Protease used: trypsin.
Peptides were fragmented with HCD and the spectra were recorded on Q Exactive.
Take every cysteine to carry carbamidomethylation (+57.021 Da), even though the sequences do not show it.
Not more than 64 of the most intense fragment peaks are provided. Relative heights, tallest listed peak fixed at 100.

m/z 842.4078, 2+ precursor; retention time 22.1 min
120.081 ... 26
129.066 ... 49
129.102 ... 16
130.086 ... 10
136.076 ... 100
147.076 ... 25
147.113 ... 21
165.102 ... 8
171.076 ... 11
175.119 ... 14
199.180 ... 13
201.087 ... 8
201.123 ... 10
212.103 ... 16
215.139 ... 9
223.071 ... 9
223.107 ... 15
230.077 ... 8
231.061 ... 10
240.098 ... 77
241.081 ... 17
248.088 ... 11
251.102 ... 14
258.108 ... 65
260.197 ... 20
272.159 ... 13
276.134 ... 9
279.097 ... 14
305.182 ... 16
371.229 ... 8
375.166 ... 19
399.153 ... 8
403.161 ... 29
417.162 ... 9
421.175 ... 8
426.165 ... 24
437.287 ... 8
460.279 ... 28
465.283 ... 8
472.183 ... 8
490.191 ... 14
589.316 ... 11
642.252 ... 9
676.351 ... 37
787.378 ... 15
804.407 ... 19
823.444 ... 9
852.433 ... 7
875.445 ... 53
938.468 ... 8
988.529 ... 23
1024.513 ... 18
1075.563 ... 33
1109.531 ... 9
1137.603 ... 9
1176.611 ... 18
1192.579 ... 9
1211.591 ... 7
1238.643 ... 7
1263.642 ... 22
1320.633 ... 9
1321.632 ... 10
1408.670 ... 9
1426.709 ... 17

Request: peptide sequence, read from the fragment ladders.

The precursor, m/z 842.4078 with charge state 2+, has neutral mass 1682.801 Da.

y fragments, read from the C-terminus, starting with one water and one proton (19.018):
y1 147.113: +128.095 = K
y2 260.197: +113.084 = L/I
y4 460.279: +200.082 = possibly A + E
y5 589.316: +129.037 = E
y6 676.351: +87.035 = S
y7 804.407: +128.056 = Q
y8 875.445: +71.038 = A
y9 988.529: +113.084 = L/I
y10 1075.563: +87.034 = S
y11 1176.611: +101.048 = T
y12 1263.642: +87.031 = S
y13 1426.709: +163.067 = Y
Gap between the last y ion and the whole peptide (MH+): 257.10 = possibly A + W, or C(+57.02) + P, or E + Q

Beginning at a proton (1.007), read the b ions from the N-terminus:
b2 258.108: +257.101 = possibly A + W, or C(+57.02) + P, or E + Q
b3 421.175: +163.067 = Y

These singly charged ions give only part of the sequence: [257.101 Da]YSTSLAQSE[200.082 Da]LK. L = Leu or Ile.

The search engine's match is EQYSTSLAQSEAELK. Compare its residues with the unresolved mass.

EQ accounts for the 257.101 gap (calc. 257.101).
AE accounts for the 200.082 gap (calc. 200.080).
Whole peptide: calculated 1682.800 Da, measured 1682.801.

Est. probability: 99%
Fragment ions: 147.113 y1 | 260.197 y2 | 460.279 y4 | 589.316 y5 | 676.351 y6 | 804.407 y7 | 875.445 y8 | 988.529 y9 | 1075.563 y10 | 1176.611 y11 | 1263.642 y12 | 1426.709 y13 | 258.108 b2 | 421.175 b3 | 129.102 y1-H2O | 130.086 y1-NH3 | 371.229 y3-H2O | 787.378 y7-NH3 | 240.098 b2-H2O | 241.081 b2-NH3 | 403.161 b3-H2O | 490.191 b4-H2O | 201.087 int EA | 201.123 int SL | 223.107 int YS-CO | 251.102 int YS | 272.159 int SLA | 417.162 int SEAE | 136.076 immonium Y